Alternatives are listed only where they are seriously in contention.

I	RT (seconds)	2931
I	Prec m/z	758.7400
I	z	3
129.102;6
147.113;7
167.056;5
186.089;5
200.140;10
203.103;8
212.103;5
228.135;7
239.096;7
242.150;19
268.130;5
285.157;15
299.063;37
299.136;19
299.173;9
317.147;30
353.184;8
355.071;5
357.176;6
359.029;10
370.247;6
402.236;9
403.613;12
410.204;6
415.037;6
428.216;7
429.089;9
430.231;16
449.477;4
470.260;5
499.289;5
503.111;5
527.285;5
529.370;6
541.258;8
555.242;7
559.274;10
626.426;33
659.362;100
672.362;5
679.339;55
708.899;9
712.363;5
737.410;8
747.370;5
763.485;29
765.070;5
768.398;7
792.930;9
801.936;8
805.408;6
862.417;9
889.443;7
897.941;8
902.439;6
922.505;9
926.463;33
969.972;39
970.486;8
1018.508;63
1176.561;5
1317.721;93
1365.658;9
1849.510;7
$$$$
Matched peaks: 147.11 -> y1 | 529.37 -> y5 | 626.43 -> y6 | 763.49 -> y7 | 1317.72 -> y12 | 659.36 -> y12²⁺ | 708.90 -> y13²⁺ | 737.41 -> y14²⁺ | 801.94 -> y15²⁺ | 203.10 -> b2 | 317.15 -> b3 | 430.23 -> b4 | 559.27 -> b5 | 672.36 -> b6 | 129.10 -> y1-H2O | 792.93 -> y15-H2O²⁺ | 299.14 -> b3-H2O | 541.26 -> b5-H2O | 402.24 -> a4 | 200.14 -> NI-CO internal | 212.10 -> PN internal | 228.14 -> NI internal | 357.18 -> NIE internal | 470.26 -> NIEL internal | 555.24 -> PNDEV internal
Top hit: TTNIELQ(deam)GVPNDEVHPLLGVK 50% or TTNIELQGVPNDEVHPLLGVK at M+1 50%
Organism: Homo sapiens
Observed mass: 2273.198 Da

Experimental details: The sample was prepared from Homo sapiens. The peptides result from digestion with trypsin. Fragmentation method: HCD.